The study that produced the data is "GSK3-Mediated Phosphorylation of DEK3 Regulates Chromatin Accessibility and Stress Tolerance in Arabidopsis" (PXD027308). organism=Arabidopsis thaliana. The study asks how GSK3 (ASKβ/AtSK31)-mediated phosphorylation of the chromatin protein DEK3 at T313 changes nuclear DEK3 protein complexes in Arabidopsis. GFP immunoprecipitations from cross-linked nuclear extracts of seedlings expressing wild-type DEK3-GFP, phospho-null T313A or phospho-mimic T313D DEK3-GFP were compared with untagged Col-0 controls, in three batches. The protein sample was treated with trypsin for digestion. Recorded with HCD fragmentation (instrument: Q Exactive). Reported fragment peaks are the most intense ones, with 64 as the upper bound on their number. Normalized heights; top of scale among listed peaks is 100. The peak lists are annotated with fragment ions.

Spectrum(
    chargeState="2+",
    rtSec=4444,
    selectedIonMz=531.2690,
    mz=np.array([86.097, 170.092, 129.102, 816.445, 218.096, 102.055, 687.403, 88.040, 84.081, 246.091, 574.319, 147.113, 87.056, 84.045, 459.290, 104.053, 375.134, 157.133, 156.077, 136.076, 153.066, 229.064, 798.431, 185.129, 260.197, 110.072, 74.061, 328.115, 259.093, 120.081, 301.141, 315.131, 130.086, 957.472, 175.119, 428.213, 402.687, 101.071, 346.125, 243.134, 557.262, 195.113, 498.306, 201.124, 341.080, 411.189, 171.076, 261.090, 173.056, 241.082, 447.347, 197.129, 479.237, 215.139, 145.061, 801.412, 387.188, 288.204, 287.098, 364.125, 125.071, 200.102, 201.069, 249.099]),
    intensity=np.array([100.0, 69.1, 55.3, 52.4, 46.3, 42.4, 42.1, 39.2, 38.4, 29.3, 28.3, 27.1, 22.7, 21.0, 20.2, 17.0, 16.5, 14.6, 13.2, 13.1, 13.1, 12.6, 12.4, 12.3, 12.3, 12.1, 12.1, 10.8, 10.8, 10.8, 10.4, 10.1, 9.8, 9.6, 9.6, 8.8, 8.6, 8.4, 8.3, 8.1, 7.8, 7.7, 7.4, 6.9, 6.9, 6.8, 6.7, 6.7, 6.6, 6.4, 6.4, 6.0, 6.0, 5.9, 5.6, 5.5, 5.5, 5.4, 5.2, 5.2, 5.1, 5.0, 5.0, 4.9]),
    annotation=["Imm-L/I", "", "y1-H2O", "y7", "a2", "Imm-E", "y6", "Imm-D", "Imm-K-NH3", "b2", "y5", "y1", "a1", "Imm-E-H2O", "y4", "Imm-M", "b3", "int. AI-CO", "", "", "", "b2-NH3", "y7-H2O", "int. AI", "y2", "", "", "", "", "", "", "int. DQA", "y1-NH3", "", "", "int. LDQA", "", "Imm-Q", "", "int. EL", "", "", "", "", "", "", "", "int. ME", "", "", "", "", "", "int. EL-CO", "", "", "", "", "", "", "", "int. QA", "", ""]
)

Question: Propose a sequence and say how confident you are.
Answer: NMELDQAIK (prob. 0.99)

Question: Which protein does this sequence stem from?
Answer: (thale cress) hypothetical protein (AT9943_LOCUS21364, A0A7G2FDR9), residues 2 to 10.